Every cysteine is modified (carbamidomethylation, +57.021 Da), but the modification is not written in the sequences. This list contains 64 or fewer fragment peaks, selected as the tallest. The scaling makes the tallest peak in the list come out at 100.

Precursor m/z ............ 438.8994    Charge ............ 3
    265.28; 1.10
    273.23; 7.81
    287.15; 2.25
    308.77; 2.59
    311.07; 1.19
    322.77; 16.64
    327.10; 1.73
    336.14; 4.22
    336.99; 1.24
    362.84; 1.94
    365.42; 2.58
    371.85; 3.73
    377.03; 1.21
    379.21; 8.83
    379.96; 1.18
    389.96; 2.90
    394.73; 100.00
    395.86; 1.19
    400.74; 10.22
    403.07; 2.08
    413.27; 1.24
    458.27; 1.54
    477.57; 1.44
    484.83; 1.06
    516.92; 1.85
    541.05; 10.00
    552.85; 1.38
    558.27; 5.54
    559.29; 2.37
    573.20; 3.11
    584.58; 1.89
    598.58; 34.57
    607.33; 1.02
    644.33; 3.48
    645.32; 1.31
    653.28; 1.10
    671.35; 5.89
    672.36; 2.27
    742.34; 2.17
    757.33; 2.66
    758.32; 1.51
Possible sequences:
- DPRGFALKFYT - 99%
Modifications: none; Chemical formula: C63H91N15O16; Precursor error: -0.3 ppm; Share of listed intensity explained: 80%
Peak labels: y10-H2O 3+ (394.73), b10 2+ (598.58), b6 2+ (322.77), y10 3+ (400.74), b7 2+ (379.21), y5 (671.35), y4 (558.27), y5 2+ (336.14), y6 2+ (371.85), b6 (644.33), b5 (573.20), b7 (757.33), y4 isotope (559.29), y5 isotope (672.36), b5 2+ (287.15), y6 (742.34), b7 isotope (758.32), b6 isotope (645.32)

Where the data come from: The origin of the sample is Schizosaccharomyces pombe OY26. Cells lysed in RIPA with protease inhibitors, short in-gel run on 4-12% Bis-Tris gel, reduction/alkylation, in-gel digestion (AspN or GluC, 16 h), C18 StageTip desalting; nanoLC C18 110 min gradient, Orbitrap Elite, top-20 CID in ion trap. Recorded for this sample: strain: oy26; material: whole cell lysate; extract: in-gel digest with AspN. Protein cleavage by Asp-N. Spectra from LTQ Orbitrap Elite, fragmentation method CID. Fragment tolerance: 0.5 m/z.